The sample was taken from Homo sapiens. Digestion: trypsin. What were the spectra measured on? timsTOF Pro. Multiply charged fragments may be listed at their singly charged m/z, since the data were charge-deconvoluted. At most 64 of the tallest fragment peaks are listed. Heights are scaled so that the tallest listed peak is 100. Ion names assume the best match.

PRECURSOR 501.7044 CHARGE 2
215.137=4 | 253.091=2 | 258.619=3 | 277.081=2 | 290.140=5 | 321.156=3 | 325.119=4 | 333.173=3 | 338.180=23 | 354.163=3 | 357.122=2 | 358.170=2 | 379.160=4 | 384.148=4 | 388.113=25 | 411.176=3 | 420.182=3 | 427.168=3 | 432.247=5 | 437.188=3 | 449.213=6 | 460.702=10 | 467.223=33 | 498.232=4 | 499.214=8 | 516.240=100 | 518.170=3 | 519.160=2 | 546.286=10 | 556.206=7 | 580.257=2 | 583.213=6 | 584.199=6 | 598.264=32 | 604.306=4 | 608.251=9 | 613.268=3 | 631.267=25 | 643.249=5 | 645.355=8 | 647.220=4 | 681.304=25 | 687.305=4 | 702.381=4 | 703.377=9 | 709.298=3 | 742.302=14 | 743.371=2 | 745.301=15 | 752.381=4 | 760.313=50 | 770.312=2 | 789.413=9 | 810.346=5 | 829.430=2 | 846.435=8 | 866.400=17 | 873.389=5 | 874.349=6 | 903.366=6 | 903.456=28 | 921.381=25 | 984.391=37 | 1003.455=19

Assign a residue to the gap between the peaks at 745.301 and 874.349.
The spacing of 129.048 matches glutamate (E), whose residue mass is 129.043.

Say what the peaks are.
  467.223 y3
  598.264 y4
  388.113 b3-NH3
  681.304 y5-CH4SO
  338.180 y2
  745.301 y5
  449.213 y3-H2O
  874.349 y6
  810.346 y6-CH4SO
  647.220 b5-H2O
  321.156 y2-NH3
  518.170 b4-H2O
  519.160 b4-NH3
  580.257 y4-H2O

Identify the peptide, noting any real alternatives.
QEM(ox)MEYR
How sure: very strong

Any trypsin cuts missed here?
No site was missed.

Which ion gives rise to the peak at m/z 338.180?
The peak at m/z 338.180 belongs to y2, i.e. the last 2 residues (YR), charge 1+.

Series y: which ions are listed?
y2, y3, y4, y5 and y6.

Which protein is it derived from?
Desmin (DES, P17661), residues 319 to 325.